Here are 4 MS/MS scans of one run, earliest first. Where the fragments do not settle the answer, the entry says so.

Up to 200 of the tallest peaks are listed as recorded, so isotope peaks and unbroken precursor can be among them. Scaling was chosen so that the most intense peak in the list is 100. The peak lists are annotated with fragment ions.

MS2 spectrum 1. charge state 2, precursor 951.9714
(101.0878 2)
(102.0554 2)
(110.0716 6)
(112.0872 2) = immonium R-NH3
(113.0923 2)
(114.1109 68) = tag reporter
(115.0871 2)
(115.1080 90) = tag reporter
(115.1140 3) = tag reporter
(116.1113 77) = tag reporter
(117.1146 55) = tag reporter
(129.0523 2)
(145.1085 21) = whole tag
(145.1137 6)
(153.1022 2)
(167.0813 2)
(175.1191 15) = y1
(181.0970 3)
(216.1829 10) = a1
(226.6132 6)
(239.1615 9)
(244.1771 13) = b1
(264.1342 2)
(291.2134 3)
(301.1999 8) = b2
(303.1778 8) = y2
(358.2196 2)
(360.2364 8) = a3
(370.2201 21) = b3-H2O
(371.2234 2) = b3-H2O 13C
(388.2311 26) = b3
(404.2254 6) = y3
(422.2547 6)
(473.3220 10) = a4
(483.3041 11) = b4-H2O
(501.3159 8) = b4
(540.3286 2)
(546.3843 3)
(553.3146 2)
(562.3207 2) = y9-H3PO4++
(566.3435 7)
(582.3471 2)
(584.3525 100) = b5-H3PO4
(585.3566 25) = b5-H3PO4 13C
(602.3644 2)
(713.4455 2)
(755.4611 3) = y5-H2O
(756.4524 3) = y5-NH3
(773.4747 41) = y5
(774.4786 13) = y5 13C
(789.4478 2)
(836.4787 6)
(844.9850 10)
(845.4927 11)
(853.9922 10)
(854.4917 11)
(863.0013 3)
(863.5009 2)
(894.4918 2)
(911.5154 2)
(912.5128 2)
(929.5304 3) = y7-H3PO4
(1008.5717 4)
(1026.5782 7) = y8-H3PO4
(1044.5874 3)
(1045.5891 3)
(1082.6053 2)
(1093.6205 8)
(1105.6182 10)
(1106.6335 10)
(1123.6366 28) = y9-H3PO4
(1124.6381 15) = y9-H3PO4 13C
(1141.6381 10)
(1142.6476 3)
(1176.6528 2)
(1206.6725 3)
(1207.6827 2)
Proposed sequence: (itraq4)-VGSLT(ph)PPSS(ph)PK(itraq4)TQR
Chance of being right: 90%
Not ruled out: (itraq4)-VGSLT(ph)PPS(ph)SPK(itraq4)TQR, probability 5%
Localization is not certain.
Mods: an iTRAQ 4-plex tag on the N-terminus, phosphorylation on T5, phosphorylation on S9 and an iTRAQ 4-plex tag on K11
Source protein: AP2-associated protein kinase 1 (Aak1, Q3UHJ0)
Position in protein: 614-627

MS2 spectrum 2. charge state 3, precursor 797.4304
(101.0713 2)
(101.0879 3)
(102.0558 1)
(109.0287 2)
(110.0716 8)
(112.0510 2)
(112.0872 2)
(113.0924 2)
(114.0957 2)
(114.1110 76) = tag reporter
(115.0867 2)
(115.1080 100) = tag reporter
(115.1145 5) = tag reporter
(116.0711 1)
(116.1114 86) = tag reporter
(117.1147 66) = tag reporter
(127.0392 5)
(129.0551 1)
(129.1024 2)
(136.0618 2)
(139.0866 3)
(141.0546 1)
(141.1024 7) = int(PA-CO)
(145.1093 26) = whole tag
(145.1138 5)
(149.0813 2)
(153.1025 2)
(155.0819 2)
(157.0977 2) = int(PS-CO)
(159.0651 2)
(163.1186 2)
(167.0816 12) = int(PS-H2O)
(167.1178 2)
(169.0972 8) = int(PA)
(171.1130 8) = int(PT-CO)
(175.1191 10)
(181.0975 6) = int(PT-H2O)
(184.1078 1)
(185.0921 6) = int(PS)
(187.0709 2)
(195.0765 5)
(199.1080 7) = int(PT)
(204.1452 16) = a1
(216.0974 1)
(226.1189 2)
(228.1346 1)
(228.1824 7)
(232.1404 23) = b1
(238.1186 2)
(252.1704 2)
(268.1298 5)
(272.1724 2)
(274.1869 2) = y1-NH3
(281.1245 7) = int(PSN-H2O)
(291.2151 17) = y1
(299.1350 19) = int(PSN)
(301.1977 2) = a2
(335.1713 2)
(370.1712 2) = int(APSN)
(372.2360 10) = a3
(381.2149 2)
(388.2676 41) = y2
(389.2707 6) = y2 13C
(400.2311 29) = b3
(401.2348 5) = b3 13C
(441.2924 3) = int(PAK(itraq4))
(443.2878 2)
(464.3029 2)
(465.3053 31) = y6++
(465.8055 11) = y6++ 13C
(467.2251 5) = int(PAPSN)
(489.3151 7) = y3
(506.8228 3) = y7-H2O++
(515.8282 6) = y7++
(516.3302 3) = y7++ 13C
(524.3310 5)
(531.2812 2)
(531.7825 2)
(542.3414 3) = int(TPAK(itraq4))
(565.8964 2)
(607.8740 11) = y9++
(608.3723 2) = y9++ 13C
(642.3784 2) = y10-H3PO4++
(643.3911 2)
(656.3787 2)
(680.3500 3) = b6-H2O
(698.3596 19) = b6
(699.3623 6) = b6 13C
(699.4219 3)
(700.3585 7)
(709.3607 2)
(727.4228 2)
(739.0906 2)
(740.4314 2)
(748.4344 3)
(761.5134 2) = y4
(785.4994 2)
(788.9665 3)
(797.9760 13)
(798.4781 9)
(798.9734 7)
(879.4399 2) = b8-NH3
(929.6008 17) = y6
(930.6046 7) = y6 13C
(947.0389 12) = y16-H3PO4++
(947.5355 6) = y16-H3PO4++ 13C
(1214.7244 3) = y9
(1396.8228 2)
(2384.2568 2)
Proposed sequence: (itraq4)-SPAPSNPTLS(ph)PSTPAK(itraq4)TPK(itraq4)
Chance of being right: 98%
Mods: an iTRAQ 4-plex tag on the N-terminus, phosphorylation on S10, an iTRAQ 4-plex tag on K16 and an iTRAQ 4-plex tag on K19
Source protein: Myb-binding protein 1A (Mybbp1a, Q7TPV4)
Position in protein: 1244-1262

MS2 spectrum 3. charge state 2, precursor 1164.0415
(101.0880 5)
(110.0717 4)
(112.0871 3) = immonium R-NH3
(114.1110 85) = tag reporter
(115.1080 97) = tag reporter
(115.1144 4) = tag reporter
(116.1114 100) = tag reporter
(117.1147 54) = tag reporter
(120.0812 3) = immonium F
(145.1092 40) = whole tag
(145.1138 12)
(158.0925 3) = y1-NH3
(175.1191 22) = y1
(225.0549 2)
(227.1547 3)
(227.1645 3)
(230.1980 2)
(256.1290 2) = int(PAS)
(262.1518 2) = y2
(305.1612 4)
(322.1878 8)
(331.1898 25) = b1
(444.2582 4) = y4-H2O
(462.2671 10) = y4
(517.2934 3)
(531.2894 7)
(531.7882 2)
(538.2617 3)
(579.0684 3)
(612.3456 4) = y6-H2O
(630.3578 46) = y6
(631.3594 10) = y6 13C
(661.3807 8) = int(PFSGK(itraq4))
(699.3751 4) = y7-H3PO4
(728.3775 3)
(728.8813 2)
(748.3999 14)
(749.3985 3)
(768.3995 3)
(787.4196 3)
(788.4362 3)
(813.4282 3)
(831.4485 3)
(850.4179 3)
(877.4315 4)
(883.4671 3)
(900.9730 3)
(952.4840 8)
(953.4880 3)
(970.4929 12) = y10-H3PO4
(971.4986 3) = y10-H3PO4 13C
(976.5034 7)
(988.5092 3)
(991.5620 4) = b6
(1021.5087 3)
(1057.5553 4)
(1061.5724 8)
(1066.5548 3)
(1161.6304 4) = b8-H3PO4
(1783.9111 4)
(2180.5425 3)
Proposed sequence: (itraq4)-WPFSGK(itraq4)TS(ph)PSSS(ph)PASLSR
Chance of being right: 75%
Not ruled out: (itraq4)-WPFSGK(itraq4)T(ph)SPSSS(ph)PASLSR, probability 5%
Localization is not certain.
Source protein: Choline-phosphate cytidylyltransferase A (Pcyt1a, P49586)
Position in protein: 336-353

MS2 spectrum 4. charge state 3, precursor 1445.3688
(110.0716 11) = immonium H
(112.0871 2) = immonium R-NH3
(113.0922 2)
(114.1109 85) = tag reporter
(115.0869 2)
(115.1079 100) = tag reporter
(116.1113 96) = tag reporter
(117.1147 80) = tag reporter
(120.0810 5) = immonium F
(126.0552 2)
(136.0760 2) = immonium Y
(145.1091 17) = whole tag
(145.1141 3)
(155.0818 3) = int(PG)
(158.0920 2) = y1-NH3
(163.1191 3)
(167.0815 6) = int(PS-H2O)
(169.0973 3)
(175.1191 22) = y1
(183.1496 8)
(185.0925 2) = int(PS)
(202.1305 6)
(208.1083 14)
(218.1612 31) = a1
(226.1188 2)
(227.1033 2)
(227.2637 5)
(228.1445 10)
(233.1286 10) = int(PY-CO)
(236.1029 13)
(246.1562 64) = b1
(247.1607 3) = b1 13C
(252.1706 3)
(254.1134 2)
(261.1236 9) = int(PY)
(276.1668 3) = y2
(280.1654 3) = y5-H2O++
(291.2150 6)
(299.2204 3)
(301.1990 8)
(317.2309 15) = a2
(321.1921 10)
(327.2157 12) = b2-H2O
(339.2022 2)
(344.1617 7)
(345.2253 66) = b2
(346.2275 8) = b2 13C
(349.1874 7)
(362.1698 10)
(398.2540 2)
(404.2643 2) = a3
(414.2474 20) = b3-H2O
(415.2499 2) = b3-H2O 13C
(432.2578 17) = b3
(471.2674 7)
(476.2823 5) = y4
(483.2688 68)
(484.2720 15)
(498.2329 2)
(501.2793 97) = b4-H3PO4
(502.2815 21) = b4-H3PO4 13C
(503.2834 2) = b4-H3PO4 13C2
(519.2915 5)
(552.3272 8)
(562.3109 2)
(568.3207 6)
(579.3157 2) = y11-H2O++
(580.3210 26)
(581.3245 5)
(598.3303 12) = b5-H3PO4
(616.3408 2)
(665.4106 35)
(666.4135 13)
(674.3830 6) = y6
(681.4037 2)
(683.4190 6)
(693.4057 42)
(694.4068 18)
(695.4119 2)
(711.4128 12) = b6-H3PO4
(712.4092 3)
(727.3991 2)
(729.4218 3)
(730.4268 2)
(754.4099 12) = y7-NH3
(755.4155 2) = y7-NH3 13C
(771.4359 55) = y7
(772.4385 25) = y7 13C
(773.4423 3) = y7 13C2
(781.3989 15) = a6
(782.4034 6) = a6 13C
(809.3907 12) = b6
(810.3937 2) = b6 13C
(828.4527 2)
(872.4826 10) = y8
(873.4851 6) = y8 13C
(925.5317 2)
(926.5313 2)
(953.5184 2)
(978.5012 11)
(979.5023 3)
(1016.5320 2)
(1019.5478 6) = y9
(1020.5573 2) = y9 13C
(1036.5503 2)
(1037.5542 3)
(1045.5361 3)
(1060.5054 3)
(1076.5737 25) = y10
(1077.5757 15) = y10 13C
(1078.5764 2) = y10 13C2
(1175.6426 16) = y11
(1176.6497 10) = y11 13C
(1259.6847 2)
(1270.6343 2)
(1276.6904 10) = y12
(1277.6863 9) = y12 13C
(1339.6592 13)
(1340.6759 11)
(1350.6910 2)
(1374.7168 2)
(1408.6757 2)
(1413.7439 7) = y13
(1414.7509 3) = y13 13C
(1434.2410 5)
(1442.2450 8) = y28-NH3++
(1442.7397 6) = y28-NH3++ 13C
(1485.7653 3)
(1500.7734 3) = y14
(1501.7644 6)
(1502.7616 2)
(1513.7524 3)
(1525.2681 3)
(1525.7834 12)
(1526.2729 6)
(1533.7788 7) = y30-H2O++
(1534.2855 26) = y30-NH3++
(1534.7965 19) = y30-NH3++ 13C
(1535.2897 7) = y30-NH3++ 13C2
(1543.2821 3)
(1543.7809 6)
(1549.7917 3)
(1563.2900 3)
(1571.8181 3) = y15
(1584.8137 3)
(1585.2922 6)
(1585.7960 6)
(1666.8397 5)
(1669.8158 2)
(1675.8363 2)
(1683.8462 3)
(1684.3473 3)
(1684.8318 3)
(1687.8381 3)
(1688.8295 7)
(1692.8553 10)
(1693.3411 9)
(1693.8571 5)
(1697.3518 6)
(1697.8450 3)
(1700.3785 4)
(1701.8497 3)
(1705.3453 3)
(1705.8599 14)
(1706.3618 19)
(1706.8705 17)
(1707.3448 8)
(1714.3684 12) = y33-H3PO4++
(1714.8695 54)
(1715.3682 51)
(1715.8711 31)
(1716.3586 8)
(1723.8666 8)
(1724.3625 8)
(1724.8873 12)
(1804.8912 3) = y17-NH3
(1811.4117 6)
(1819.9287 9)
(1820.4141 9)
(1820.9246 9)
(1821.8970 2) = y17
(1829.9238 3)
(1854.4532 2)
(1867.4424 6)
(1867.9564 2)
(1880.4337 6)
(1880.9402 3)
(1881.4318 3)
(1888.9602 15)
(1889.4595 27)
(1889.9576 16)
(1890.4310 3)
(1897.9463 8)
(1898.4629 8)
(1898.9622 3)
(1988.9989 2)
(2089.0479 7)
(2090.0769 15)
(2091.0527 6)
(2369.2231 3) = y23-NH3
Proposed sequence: (itraq4)-TVSS(ph)PIPYT(ph)PSPSSSRPISPGLSYASHTVGFTPPTSLTR
Chance of being right: 70%
Not ruled out: (itraq4)-TVSS(ph)PIPY(ph)TPSPSSSRPISPGLSYASHTVGFTPPTSLTR, probability 20%
Localization is not certain.
Source protein: Coiled-coil domain-containing protein 6 (Ccdc6, D3YZP9)
Position in protein: 342-380

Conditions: The sample was prepared from Mus musculus. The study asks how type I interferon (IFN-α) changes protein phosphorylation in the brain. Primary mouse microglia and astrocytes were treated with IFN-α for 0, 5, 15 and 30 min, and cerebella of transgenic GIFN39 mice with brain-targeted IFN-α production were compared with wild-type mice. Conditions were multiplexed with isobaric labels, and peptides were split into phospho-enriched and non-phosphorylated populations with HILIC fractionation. The enzyme used for digestion was trypsin. Instrument = Q Exactive.